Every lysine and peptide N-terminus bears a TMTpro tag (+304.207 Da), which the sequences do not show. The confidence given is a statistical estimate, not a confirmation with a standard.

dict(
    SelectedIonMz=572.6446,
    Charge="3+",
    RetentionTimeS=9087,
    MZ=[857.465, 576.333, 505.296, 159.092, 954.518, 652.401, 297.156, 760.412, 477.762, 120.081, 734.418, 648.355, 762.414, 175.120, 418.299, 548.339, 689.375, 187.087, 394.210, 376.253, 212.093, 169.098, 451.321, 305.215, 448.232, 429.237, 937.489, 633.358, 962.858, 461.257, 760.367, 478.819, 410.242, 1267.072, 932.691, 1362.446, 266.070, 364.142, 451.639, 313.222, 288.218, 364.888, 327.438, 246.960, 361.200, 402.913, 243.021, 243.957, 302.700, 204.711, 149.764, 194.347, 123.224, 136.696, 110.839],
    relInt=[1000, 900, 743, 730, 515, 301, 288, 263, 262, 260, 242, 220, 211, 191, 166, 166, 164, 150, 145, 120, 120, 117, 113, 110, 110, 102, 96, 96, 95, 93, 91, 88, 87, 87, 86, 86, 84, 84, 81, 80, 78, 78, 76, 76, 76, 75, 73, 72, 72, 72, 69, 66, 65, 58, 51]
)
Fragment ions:
159.092 Imm-W
169.098 int. PA
175.120 y1
297.156 int. PAQ
305.215 whole tag
361.200 y2
376.253 b1
394.210 int. PPAQ
410.242 int. PAQI
429.237 y7²⁺
448.232 y3
477.762 y8²⁺
505.296 b2
548.339 a3
576.333 b3
689.375 y5
734.418 a4
760.412 y6
762.414 b4
857.465 y7
937.489 y8-NH3
954.518 y8
Likeliest peptide: AEAWPPAQISWR (almost certain, 99%)
Molecular formula: C74[13C]7H119N19[15N]2O20
Calculated mass: 1714.9116 Da
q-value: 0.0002
Protein: Intercellular adhesion molecule 5 (Icam5, Q60625)
Species: Mus musculus
Precursor neutral mass: 1714.912 Da

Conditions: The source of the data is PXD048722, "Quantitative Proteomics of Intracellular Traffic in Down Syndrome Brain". This one is from Mus musculus. Conditions of this sample: strain: Ts65Dn x B6C3F1 offspring; material: cerebral cortex synaptic fraction; extract: Triton-insoluble synaptic fraction. The protein sample was treated with trypsin for digestion. Tandem mass spectra were obtained on Orbitrap Fusion.